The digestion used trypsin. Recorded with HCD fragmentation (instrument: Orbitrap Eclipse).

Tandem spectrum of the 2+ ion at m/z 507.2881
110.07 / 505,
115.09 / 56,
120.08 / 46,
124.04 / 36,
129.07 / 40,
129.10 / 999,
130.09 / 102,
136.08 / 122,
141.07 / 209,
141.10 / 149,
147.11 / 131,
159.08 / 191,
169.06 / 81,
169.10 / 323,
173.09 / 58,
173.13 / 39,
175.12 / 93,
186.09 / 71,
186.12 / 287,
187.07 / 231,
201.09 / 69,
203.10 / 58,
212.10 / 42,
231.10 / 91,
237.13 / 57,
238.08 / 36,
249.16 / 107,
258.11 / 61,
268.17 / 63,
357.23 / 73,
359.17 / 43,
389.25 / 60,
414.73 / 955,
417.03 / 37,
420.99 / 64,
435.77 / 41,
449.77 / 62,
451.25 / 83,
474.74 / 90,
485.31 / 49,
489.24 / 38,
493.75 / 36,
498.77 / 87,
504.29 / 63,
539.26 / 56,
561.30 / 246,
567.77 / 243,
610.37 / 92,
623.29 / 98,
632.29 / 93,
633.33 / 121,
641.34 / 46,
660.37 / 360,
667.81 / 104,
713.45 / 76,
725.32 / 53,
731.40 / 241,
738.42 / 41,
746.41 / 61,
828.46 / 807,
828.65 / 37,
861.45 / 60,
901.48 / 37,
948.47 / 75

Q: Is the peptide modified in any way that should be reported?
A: No, there is none to report.

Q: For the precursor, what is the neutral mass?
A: 1012.562 Da, obtained as 2 × (m/z − 1.00728).

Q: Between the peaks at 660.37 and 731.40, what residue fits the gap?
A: With a residue mass of 71.04, alanine (A) matches the gap of 71.03.

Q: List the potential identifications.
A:
#1 GKPAVGDTLR [confident, 99%]

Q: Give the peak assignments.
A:
b2-NH3 169.10
y1 175.12
b2 186.12
int(PAV) 268.17
y3 389.25
y8(2+) 414.73
y5 561.30
y6 660.37
y7 731.40
y8 828.46
Likely also present: ADAEGESDLENSRK (3+), giving y1 147.11, b2 187.07, b3 258.11, y4 504.29, y5 633.33, y6 746.41, y8 948.47